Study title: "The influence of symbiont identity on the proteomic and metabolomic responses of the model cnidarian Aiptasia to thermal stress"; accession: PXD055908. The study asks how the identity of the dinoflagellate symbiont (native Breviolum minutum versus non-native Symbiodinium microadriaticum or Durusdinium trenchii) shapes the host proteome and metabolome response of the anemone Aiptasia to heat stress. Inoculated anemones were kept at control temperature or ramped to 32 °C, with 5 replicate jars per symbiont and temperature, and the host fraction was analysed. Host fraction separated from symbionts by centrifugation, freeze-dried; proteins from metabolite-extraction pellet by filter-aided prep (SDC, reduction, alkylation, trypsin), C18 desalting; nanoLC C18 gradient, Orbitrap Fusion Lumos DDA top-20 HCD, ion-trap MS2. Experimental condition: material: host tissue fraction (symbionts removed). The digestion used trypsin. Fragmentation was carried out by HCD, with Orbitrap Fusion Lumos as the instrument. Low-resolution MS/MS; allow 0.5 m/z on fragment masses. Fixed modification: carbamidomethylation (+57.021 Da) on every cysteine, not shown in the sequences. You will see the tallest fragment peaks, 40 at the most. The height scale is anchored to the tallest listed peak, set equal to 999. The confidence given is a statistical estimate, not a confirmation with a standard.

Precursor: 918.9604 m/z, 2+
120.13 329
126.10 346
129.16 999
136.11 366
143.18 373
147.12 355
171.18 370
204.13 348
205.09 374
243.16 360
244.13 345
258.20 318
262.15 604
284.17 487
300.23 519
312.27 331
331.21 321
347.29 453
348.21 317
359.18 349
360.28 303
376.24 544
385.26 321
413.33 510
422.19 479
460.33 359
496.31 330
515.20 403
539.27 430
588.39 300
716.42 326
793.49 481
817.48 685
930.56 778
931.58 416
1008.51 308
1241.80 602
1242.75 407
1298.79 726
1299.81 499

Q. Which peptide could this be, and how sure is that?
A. M(ox)GGNYGPTILTQQIAEK
Assignment confidence: 99%

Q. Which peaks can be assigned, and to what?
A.
y1-H2O	129.16
y8	930.56
y12	1298.79
y7	817.48
b3	262.15
y11	1241.80
b4	376.24
y12 M+1	1299.81
y3	347.29
b5	539.27
y8 M+1	931.58
y11 M+1	1242.75
b2	205.09
Imm-Y	136.11
y4	460.33
y1	147.12
b4-NH3	359.18
a1	120.13
y6	716.42
y5	588.39

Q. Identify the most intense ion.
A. That's y1-H2O at m/z 129.16, in other words the last residue (K), charge 1+ after loss of water.

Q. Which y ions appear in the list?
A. y1, y3, y4, y5, y6, y7, y8, y11 and y12.

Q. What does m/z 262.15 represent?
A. The peak at m/z 262.15 is assigned to b3, which represents the first 3 residues (MGG), charge 1+.